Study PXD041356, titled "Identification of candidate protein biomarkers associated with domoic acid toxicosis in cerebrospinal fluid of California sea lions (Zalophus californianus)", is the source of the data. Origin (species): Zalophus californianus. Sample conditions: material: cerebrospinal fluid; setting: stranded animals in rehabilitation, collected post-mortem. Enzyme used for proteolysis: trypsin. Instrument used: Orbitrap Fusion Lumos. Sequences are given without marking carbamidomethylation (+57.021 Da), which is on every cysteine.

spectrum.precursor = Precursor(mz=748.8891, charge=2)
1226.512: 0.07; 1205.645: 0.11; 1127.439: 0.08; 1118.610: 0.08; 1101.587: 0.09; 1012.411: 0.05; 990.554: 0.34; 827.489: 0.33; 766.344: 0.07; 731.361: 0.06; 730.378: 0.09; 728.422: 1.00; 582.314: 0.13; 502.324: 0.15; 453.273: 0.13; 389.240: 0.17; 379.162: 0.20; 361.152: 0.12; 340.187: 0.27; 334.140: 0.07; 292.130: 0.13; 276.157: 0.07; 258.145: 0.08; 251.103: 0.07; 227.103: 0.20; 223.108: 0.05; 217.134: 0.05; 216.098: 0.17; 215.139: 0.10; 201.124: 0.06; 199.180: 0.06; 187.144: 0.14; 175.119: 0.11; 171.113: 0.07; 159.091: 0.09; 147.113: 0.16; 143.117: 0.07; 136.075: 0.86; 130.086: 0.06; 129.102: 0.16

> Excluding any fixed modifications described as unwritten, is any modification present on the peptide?
No, there is none to report.

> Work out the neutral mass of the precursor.
1495.764 Da, found by subtracting 1.00728 from the m/z and multiplying the difference by 2.

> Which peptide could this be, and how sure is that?
AGYSQYVPEILEK - 0.99

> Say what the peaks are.
- 129.102: y1-H2O
- 130.086: y1-NH3
- 136.075: Y immonium
- 147.113: y1
- 216.098: SQ internal
- 223.108: YS-CO internal
- 227.103: PE internal
- 251.103: YS internal
- 258.145: y2-H2O
- 276.157: y2
- 292.130: b3
- 340.187: PEI internal
- 361.152: b4-H2O
- 379.162: b4
- 389.240: y3
- 453.273: PEIL internal
- 502.324: y4
- 582.314: PEILE internal
- 728.422: y6
- 827.489: y7
- 990.554: y8
- 1101.587: y9-NH3
- 1118.610: y9
- 1205.645: y10